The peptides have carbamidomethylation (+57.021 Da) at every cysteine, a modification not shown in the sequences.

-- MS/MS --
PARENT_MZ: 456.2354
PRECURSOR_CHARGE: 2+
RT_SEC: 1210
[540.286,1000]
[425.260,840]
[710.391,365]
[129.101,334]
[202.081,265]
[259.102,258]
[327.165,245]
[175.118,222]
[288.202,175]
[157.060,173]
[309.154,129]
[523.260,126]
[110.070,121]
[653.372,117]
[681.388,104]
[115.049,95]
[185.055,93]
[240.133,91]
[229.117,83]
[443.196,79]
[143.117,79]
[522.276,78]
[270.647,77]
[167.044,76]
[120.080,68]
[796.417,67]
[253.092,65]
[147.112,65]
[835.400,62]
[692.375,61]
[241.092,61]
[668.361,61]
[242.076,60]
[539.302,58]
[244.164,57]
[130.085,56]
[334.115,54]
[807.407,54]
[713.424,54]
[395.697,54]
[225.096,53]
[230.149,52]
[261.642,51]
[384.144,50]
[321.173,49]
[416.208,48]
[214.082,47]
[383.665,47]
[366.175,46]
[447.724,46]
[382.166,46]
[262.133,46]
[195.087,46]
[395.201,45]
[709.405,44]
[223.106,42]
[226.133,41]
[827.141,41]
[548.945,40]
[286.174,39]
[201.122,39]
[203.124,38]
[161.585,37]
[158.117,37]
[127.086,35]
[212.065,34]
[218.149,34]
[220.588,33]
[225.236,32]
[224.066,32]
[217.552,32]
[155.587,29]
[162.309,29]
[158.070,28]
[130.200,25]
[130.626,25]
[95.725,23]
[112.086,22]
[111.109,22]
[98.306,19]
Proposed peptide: SNGLN[Deamidated]HIR - 0.99
Modifications: deamidation on N5
Molecular formula: C37H62N14O13
Calculated monoisotopic mass: 910.4621 Da
Intensity explained: 56%
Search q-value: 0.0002
From protein: Proline-specific endopeptidase (Fjoh_2556, A5FGU1)
Residues: 338-345
Observed mass: 910.456 Da
Stretches of unproven order: S1-N2
Peak annotations: 110.070 (imm. H); 112.086 (imm. R-NH3); 175.118 (y1); 185.055 (b2-NH3); 201.122 (LN[Deamidated]-CO internal); 202.081 (b2); 225.096 (N[Deamidated]H-CO internal); 229.117 (LN[Deamidated] internal); 241.092 (b3-H2O); 242.076 (b3-NH3); 253.092 (N[Deamidated]H internal); 259.102 (b3); 262.133 (y4-NH3++); 270.647 (y4++); 288.202 (y2); 366.175 (LN[Deamidated]H internal); 425.260 (y3); 447.724 (precursor-NH3++); 522.276 (y4-H2O); 523.260 (y4-NH3); 540.286 (y4); 653.372 (y5); 710.391 (y6); 807.407 (y7-NH3)

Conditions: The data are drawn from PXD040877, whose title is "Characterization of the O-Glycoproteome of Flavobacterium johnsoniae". organism=Flavobacterium johnsoniae UW101. Conditions of this sample: strain: UW101; material: soluble fraction; extract: SDS-PAGE gel bands, trypsin digest. Enzyme used for proteolysis: trypsin. Instrument = Orbitrap Fusion Lumos.